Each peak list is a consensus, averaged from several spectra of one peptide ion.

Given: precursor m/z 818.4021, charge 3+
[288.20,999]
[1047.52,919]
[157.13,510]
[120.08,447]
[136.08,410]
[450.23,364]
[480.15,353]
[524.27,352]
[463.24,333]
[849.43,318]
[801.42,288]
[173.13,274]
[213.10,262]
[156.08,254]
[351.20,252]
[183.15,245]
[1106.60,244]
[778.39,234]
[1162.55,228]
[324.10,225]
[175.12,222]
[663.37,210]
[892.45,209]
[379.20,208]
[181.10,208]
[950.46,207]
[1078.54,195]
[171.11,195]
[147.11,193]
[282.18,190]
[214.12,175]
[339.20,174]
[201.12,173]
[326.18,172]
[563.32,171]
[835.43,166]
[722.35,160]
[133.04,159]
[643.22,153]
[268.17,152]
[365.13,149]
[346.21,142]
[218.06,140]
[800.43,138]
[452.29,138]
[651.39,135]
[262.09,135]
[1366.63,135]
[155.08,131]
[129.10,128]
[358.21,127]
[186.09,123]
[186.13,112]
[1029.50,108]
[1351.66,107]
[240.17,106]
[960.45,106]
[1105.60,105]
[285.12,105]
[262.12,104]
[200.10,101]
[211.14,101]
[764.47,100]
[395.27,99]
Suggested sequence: LAQGPIALYC(+57.02)GFDPTADSLHLGH - 0.99
Elemental formula: C110H165N29O33S; Monoisotopic mass: 2452.1845 Da; Share of listed intensity explained: 63%; Cleavages seen: 13 of 22; From protein: Tyrosine--tRNA ligase (tyrS, P0AGJ9); Location: 29-51
Explained peaks: 1047.52 [y10+] | 157.13 [a2+] | 120.08 [F immonium] | 136.08 [Y immonium] | 450.23 [b5-NH3+] | 480.15 [internal C(+57.02)GFD] | 524.27 [y10++] | 463.24 [y4+] | 849.43 [y8+] | 173.13 [internal SL-CO] | 213.10 [y2+] | 156.08 [y1+] | 183.15 [internal PI-CO] | 778.39 [y7+] | 1162.55 [y11+] | 324.10 [internal YC(+57.02)] | 663.37 [y6+] | 950.46 [y9+] | 171.11 [internal LG] | 282.18 [internal PIA] | 339.20 [internal GPIA] | 201.12 [internal SL] | 326.18 [y3+] | 563.32 [b6-NH3+] | 133.04 [C(cam) immonium] | 268.17 [internal GPI] | 365.13 [internal C(+57.02)GF] | 218.06 [internal C(+57.02)G] | 651.39 [b7+] | 1366.63 [y13+] | 155.08 [internal GP] | 186.09 [internal QG] | 1029.50 [y10-H2O+] | 200.10 [internal AQ] | 211.14 [internal PI] | 764.47 [b8+] | 395.27 [internal PIAL]

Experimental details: The sample originates from Escherichia coli. Fragmentation method: HCD.